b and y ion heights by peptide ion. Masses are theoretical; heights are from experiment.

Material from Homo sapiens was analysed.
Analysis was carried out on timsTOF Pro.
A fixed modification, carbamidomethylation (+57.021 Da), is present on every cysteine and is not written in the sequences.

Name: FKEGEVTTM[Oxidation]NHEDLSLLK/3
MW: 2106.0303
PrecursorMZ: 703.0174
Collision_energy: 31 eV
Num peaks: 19
260.197 583 y2
276.171 759 b2
405.213 999 b3
477.766 114 y8^2
658.829 739 y11^2
688.424 135 y6
690.346 759 b6
709.353 926 y12^2
758.887 125 y13^2
767.828 749 b13^2
791.393 531 b7
817.467 520 y7
823.409 520 y14^2
851.919 645 y15^2
916.441 905 y16^2
924.428 312 b16^2
954.525 125 y8
980.970 666 b17^2
1290.578 437 b11

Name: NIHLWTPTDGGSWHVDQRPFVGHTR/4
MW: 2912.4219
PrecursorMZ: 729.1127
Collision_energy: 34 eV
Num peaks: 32
285.161 147 y5^2
365.193 878 b3
431.732 321 b7^2
470.247 273 y4
478.277 573 b4
485.272 389 y8^2
549.302 999 y9^2
568.280 137 b10^2
569.315 231 y5
596.791 131 b11^2
606.815 579 y10^2
656.349 558 y11^2
664.357 489 b5
724.879 526 y12^2
765.404 605 b6
801.876 315 b14^2
813.437 121 y7
817.919 400 y13^2
851.410 505 b15^2
861.435 258 y14^2
862.457 126 b7
889.945 400 y15^2
918.456 263 y16^2
975.970 321 y17^2
1026.493 326 y18^2
1075.020 331 y19^2
1078.532 53 b9
1097.596 210 y9
1125.544 405 y20^2
1218.583 258 y21^2
1275.125 258 y22^2
1279.607 247 b12

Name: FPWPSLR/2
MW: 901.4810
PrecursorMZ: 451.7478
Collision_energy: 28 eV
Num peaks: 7
245.128 550 b2
288.203 367 y2
375.235 421 y3
472.288 999 y4
528.261 231 b4
658.367 462 y5
755.420 279 y6

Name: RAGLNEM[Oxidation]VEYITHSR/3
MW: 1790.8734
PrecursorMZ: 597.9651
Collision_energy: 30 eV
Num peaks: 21
262.151 373 y2
321.172 310 b6^2
394.690 360 b7^2
398.251 582 b4
399.210 386 y3
444.224 373 b8^2
500.258 455 y4
502.762 398 y8^2
512.294 999 b5
576.279 417 y9^2
613.342 809 y5
640.801 329 y10^2
641.337 828 b6
776.405 771 y6
788.372 278 b7
809.388 316 b14^2
887.440 373 b8
905.448 588 y7
1004.516 341 y8
1016.483 209 b9
1179.546 63 b10

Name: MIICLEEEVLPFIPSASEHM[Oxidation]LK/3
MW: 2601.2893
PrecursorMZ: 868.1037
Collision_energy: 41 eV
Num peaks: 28
245.132 843 b2
260.197 999 y2
358.216 798 b3
407.232 101 y3
508.247 980 y9^2
518.247 605 b4
544.291 788 y4
564.790 486 y10^2
631.331 697 b5
673.334 596 y5
686.850 550 y12^2
743.392 449 y13^2
760.366 385 y6
760.373 550 b6
831.403 798 y7
857.448 257 y15^2
889.416 394 b7
918.435 220 y8
986.490 339 y17^2
1015.488 733 y9
1018.458 541 b8
1043.032 752 y18^2
1117.527 348 b9
1123.048 669 y19^2
1128.572 559 y10
1179.590 513 y20^2
1230.611 660 b10
1372.693 522 y12

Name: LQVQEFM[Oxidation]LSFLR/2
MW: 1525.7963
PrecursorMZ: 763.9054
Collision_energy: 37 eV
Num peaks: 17
242.150 999 b2
288.203 185 y2
341.218 205 b3
435.271 291 y3
469.277 522 b4
522.303 304 y4
598.320 331 b5
635.388 840 y5
745.388 179 b6
782.423 860 y6
892.423 152 b7
929.491 576 y7
1005.507 271 b8
1058.534 251 y8
1092.539 232 b9
1186.593 278 y9
1285.661 337 y10

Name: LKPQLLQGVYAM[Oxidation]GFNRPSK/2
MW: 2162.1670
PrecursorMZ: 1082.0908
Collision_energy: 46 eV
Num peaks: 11
331.198 696 y3
467.298 999 b4
693.466 480 b6
748.410 392 y6
805.432 493 y7
821.524 557 b7
952.467 468 y8
977.614 506 b9
1023.504 658 y9
1285.636 126 y11
1342.657 139 y12

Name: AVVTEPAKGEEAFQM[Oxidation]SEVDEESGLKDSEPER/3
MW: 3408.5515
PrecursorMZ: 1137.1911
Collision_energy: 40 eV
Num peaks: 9
401.214 543 y3
500.271 876 b5
617.289 999 y5
732.316 806 y6
982.520 175 b10
1114.487 403 y19^2
1150.005 719 y20^2
1279.048 263 y22^2
1455.651 210 y26^2

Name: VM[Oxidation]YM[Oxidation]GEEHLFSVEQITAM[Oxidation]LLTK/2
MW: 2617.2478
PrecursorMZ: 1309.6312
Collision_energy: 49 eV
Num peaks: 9
361.245 196 y3
410.174 999 b3
557.210 571 b4
743.274 803 b6
793.449 678 y7
872.316 178 b7
906.533 196 y8
1009.375 892 b8
1163.634 250 y10

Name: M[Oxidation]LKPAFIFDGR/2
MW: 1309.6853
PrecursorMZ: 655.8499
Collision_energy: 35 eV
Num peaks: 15
232.140 155 y2
261.127 310 b2
347.167 324 y3
389.222 408 b3
494.236 464 y4
557.312 281 b5
607.320 387 y5
704.380 359 b6
754.388 478 y6
817.464 204 b7
825.425 253 y7
922.478 999 y8
964.532 169 b8
1050.573 408 y9
1163.657 443 y10

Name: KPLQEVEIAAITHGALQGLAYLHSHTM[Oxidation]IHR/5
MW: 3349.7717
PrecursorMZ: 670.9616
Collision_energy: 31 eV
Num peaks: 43
312.178 338 y2
348.208 359 b6^2
412.729 401 b7^2
425.262 380 y3
449.222 234 y7^2
467.298 822 b4
469.271 364 b8^2
504.790 463 b9^2
517.751 442 y8^2
540.308 333 b10^2
572.297 62 y4
574.293 822 y9^2
596.340 562 b5
596.850 52 b11^2
655.825 354 y10^2
673.345 291 y5
691.343 999 y11^2
695.409 437 b6
715.904 62 b13^2
744.414 354 b14^2
747.885 297 y12^2
776.396 463 y13^2
779.933 505 b15^2
810.404 307 y6
824.451 708 b7
836.475 328 b16^2
840.425 375 y14^2
896.967 375 y15^2
897.436 312 y7
900.504 427 b17^2
929.015 448 b18^2
932.486 177 y16^2
937.535 317 b8
960.997 291 y17^2
985.557 302 b19^2
1008.572 187 b9
1034.495 250 y8
1079.609 343 b10
1080.050 250 y19^2
1102.607 114 b21^2
1192.694 62 b11
1293.741 198 b12
1551.785 109 y13

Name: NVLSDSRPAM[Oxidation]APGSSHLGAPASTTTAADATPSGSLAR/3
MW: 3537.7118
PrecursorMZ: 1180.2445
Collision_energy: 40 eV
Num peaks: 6
687.378 999 y7
812.381 999 b16^2
859.463 425 y9
932.952 575 b19^2
1217.612 125 y13
1340.635 162 b28^2

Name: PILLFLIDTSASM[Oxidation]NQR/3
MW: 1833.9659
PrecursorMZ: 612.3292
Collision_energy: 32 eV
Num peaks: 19
211.144 419 b2
324.228 544 b3
326.148 523 y5^2
417.220 350 y3
437.312 293 b4
455.706 335 y8^2
564.256 392 y4
584.381 539 b5
651.288 706 y5
697.465 999 b6
699.838 52 y12^2
722.325 476 y6
809.357 356 y7
810.549 267 b7
910.405 146 y8
925.576 188 b8
1025.432 225 y9
1138.516 146 y10
1251.600 303 y11

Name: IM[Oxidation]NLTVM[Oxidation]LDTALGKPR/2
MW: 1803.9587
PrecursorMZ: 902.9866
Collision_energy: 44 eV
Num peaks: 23
261.127 666 b2
272.172 458 y2
375.170 999 b3
400.267 229 y3
457.288 569 y4
488.254 541 b4
570.372 187 y5
589.301 326 b5
641.409 527 y6
688.370 479 b6
742.457 493 y7
835.405 222 b7
857.484 409 y8
970.568 305 y9
1063.516 291 b9
1117.603 354 y10
1164.564 83 b10
1216.672 319 y11
1235.601 229 b11
1317.719 527 y12
1348.685 319 b12
1430.804 597 y13
1544.846 69 y14